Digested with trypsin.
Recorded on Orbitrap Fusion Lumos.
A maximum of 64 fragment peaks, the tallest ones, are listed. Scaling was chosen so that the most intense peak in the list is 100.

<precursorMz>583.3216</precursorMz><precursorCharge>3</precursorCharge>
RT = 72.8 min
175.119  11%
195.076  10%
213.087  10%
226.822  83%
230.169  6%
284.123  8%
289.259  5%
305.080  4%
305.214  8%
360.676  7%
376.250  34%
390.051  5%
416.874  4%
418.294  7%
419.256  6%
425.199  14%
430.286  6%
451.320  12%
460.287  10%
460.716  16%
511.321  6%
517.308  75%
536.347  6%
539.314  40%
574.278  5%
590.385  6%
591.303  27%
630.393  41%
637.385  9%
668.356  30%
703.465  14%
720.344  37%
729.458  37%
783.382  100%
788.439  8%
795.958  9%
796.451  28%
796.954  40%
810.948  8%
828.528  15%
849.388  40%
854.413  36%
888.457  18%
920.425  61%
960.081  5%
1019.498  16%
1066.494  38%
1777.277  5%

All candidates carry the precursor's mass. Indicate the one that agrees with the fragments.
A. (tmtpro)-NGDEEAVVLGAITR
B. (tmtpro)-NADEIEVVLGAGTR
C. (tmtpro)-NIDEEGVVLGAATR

A
The b and y ions that match come to 12 for A, 2 for B and 2 for C.

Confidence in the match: 99%
Ions assigned:
* 517.308 = y5
* 920.425 = b6
* 630.393 = y6
* 849.388 = b5
* 720.344 = b4
* 729.458 = y7
* 591.303 = b3
* 1019.498 = b7
* 828.528 = y8
* 175.119 = y1
* 460.287 = y4
* 305.214 = cleaved tag
* 419.256 = b1
* 574.278 = b3-NH3